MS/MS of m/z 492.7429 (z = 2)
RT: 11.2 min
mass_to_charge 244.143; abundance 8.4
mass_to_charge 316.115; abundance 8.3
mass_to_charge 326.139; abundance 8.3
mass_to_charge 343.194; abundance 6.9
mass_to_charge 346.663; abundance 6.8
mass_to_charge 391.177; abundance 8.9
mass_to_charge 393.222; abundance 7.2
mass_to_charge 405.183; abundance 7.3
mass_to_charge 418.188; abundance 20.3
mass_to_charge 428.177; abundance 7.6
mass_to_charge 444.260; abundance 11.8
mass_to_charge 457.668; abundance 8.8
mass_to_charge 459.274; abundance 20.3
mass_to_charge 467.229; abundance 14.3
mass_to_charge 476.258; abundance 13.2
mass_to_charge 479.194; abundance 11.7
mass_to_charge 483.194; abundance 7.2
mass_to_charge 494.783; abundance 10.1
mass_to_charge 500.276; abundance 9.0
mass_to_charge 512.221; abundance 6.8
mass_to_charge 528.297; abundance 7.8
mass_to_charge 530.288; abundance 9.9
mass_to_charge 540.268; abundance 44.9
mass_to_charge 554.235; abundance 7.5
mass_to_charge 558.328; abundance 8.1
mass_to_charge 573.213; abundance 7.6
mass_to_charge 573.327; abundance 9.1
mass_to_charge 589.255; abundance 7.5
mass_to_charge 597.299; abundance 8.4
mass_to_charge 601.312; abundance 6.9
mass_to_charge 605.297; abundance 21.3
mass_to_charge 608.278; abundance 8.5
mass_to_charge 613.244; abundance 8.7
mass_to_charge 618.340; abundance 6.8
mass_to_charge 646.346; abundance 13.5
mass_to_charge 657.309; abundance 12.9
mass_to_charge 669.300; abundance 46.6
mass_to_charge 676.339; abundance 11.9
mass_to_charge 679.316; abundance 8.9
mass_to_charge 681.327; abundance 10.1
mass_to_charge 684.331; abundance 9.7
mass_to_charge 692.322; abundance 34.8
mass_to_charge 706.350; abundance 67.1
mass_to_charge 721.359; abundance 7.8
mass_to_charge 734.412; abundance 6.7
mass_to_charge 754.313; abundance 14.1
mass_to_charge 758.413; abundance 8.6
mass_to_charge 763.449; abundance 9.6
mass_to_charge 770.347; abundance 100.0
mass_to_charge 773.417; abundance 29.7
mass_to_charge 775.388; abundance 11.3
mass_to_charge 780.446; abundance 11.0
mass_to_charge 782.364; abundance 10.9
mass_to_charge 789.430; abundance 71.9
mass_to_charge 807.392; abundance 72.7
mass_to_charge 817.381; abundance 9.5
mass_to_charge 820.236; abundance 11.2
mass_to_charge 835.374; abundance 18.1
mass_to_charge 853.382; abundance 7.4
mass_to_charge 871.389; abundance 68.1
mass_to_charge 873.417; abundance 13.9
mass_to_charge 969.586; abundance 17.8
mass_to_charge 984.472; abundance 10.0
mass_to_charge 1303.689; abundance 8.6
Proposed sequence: LTTEM(+15.99)AFR (0.99)
Modified residues: oxidation on M5; Elemental formula: C42H69N11O14S; Calculated monoisotopic mass: 983.4746 Da; Mass error: -3.4 ppm; Bond coverage: 4 of 7; Residues the ladder does not order: E4-M5, A6-R8
Peak labels: 770.347 (y6), 807.392 (y7-CH4SO), 871.389 (y7), 706.350 (y6-CH4SO), 669.300 (y5), 476.258 (y4-CH4SO), 984.472 (precursor), 853.382 (y7-H2O), 393.222 (y3)

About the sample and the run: Protein digestion was performed with trypsin. The mass spectrometer was timsTOF Pro.